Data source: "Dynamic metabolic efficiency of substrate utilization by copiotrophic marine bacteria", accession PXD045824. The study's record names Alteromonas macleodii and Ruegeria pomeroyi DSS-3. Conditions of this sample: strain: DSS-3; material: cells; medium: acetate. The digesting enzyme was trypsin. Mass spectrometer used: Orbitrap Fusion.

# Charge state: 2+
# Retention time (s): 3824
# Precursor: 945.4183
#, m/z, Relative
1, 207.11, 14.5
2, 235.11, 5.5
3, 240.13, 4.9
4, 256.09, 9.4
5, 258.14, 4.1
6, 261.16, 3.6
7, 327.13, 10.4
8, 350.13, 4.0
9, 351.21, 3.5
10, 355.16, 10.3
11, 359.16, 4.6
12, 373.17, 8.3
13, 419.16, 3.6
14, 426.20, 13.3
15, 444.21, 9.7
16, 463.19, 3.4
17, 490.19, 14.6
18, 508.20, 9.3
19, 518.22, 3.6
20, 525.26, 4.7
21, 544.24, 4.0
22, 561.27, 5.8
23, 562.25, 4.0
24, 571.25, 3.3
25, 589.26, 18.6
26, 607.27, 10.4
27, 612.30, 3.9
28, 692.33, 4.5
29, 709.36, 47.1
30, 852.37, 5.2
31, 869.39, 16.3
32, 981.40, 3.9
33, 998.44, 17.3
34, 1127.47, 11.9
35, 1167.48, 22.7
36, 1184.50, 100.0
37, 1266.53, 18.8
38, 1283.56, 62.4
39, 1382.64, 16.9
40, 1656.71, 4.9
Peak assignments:
y3: 359.16
y5: 612.30
y6: 709.36
y7: 869.39
y8: 998.44
y9: 1127.47
y10: 1184.50
y11: 1283.56
y12: 1382.64
b2: 235.11
b3: 350.13
b5: 508.20
b6: 607.27
y6-NH3: 692.33
y7-NH3: 852.37
y8-NH3: 981.40
y10-NH3: 1167.48
y11-NH3: 1266.53
b5-H2O: 490.19
b6-H2O: 589.26
a2: 207.11
int. GTV-H2O: 240.13
int. GTV: 258.14
int. PPR: 351.21
int. DGTV: 373.17
Best hit: AYDGTVVGEEC(+57.02)PPRPEN, firm
Share of listed intensity explained: 82%
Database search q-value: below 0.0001
Protein match: Signal transduction (SPO1356a, V5UZD3)
Position in protein: 158-174
Species: Ruegeria pomeroyi
Neutral mass: 1888.822 Da
Stretches of unproven order: A1-Y2, G4-T5, P13-R14, P15-N17